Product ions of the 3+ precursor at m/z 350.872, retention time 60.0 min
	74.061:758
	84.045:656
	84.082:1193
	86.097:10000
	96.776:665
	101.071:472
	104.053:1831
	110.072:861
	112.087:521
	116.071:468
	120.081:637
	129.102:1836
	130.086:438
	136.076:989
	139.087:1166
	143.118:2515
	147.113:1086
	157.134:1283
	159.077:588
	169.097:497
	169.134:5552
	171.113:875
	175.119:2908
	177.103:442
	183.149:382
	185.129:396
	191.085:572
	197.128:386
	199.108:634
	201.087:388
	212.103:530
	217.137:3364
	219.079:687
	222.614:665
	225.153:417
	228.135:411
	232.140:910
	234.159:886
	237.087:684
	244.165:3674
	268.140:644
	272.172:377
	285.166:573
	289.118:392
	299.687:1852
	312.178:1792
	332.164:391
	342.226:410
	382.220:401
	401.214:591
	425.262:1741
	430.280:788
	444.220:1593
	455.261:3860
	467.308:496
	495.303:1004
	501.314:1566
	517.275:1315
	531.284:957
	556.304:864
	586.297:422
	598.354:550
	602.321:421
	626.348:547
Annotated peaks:
| m/z | ion |
|---|---|
| 84.045 | imm Q-NH3 |
| 86.097 | imm L/I |
| 101.071 | a1 |
| 104.053 | imm M |
| 110.072 | imm H |
| 112.087 | imm R-NH3 |
| 175.119 | y1 |
| 268.140 | b2-NH3 |
| 285.166 | b2 |
| 312.178 | y2 |
| 382.220 | b3 |
| 425.262 | y3 |
| 467.308 | a4 |
| 495.303 | b4 |
| 556.304 | y4 |
| 626.348 | b5 |
Putative peptide: QRPIMIHR (prob. 0.99)
Modifications: none; Elemental formula: C45H79N17O10S; Share of listed intensity explained: 33%; Bonds covered: 6 of 7

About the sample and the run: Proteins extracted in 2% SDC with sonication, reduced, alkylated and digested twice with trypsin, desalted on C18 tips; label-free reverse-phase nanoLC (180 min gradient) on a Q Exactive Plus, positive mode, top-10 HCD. Recorded for this sample: organism: Synechococcus; treatment: cyanophage infection. Proteins were digested with trypsin. Fragmentation used: HCD.